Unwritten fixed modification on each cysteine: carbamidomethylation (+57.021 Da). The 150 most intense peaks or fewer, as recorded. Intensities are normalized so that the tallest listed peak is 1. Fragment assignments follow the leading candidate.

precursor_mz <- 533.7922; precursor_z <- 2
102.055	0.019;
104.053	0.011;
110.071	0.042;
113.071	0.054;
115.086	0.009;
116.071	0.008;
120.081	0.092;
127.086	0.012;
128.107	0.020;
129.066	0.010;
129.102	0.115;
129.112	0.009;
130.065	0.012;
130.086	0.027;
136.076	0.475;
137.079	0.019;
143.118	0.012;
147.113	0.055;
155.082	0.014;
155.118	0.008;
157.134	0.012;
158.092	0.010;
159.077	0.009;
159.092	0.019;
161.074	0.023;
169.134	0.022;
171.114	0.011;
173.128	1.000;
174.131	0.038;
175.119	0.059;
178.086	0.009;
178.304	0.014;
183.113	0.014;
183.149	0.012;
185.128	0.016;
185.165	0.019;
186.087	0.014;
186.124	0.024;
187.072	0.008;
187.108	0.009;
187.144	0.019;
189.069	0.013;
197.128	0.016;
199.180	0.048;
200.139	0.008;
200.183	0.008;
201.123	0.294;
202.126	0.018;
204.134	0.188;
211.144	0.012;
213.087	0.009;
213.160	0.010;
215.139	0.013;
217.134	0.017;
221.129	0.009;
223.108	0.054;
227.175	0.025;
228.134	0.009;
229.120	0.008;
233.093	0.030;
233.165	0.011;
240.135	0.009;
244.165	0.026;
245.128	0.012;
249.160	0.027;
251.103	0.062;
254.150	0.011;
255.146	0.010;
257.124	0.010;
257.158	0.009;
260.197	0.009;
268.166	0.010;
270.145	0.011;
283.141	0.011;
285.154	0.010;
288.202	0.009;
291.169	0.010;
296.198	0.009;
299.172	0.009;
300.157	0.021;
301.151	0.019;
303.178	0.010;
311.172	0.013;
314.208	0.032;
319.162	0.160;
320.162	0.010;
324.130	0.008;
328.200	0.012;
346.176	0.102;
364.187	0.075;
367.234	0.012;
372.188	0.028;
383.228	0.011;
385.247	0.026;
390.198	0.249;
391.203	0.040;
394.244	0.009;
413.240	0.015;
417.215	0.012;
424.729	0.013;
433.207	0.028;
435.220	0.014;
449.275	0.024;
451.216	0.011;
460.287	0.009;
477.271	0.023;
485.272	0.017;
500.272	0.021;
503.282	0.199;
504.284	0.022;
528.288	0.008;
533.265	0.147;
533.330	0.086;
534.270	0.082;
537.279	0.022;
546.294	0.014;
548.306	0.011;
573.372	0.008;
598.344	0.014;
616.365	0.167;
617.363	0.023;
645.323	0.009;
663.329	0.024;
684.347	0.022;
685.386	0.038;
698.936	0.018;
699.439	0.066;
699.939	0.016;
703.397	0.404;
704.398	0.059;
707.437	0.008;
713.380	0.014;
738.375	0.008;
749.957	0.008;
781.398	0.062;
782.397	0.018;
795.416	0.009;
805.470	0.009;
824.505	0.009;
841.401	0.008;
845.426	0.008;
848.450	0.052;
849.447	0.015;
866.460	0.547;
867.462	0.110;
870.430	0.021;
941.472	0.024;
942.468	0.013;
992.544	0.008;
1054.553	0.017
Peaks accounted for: 129.10 (y1-H2O), 130.09 (y1-NH3), 136.08 (immonium Y), 137.08 (immonium Y 13C), 147.11 (y1), 157.13 (int IA-CO), 159.08 (int AD-CO), 173.13 (a2), 174.13 (a2 13C), 183.11 (b2-H2O), 185.13 (int IA), 186.12 (y2-H2O), 187.07 (int AD), 187.11 (y2-NH3), 199.18 (int LI-CO), 200.18 (int LI-CO 13C), 201.12 (b2), 202.13 (b2 13C), 204.13 (y2), 223.11 (int YS-CO), 227.18 (int LI), 233.09 (int YS-H2O), 251.10 (int YS), 296.20 (int SLI-H2O), 300.16 (int IAD), 301.15 (y3-H2O), 314.21 (int SLI), 319.16 (y3), 320.16 (y3 13C), 346.18 (b3-H2O), 364.19 (b3), 372.19 (y4-H2O), 385.25 (int SLIA), 390.20 (y4), 391.20 (y4 13C), 413.24 (int LIAD), 424.73 (y8-H2O++), 433.21 (b4-H2O), 451.22 (b4), 477.27 (int LYSL), 485.27 (y5-H2O), 503.28 (y5), 504.28 (y5 13C), 546.29 (b5-H2O), 616.37 (y6), 685.39 (y7-H2O), 703.40 (y7), 704.40 (y7 13C), 848.45 (y8-H2O), 849.45 (y8-H2O 13C), 866.46 (y8), 867.46 (y8 13C)
Ranked matches:
* SLYSLIADGK - low, 50%
* SLYSLLADGK - low, 50%
The I/L forms fit the peaks equally well.
Precursor neutral mass: 1065.570 Da

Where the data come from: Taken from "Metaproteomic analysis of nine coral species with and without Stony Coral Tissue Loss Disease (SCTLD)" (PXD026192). Conditions of this sample: organism: Dichocoenia stokesii; material: coral nubbin (tissue with skeleton). Protease used: trypsin. The mass spectrometer was Orbitrap Fusion Lumos.